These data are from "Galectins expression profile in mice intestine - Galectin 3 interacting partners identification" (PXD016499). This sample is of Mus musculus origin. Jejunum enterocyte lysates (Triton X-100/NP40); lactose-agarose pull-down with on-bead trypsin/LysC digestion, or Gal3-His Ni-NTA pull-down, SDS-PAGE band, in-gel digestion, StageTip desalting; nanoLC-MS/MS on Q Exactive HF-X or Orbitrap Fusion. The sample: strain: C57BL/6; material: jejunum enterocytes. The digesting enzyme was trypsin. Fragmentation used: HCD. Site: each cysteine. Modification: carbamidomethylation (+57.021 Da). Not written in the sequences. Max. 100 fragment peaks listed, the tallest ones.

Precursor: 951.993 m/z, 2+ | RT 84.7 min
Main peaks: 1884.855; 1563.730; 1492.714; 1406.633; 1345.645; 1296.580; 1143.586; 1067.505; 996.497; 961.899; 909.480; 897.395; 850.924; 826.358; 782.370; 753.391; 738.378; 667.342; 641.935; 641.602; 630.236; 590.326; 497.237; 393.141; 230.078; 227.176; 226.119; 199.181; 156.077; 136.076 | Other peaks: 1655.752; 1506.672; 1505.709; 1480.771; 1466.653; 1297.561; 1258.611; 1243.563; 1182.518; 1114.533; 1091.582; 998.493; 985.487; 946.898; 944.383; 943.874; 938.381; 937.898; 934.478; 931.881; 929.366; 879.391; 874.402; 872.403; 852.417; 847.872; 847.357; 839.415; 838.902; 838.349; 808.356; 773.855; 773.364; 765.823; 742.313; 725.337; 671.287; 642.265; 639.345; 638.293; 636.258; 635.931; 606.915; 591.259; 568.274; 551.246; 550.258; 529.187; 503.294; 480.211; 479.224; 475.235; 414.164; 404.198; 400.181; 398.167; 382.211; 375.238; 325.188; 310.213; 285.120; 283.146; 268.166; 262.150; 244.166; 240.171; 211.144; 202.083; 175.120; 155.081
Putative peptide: ILIPGINDAVAPVTDEEH
Certainty: 99%
Could also be: -
Mods: none; Formula: C84H135N21O29; Explained intensity: 32%; Organism: Mus musculus; Residues the ladder does not order: P4-I6, A9-V10, P12-V13
Identified fragments: 156.077 (y1), 199.181 (a2), 227.176 (b2), 268.166 (int IPG), 285.120 (y2), 382.211 (int PGIN), 400.181 (int GIND), 414.164 (y3), 497.237 (int PGIND), 529.187 (y4), 568.274 (int PGINDA), 630.236 (y5), 671.287 (int PVTDEE), 725.337 (y14-17^2), 773.364 (y15-18^2), 773.855 (y15-17^2), 782.370 (y15^2), 808.356 (y7-18), 826.358 (y7), 838.902 (y16^2), 879.391 (y8-18), 897.395 (y8), 1067.505 (y10), 1182.518 (y11), 1296.580 (y12), 1563.730 (y15)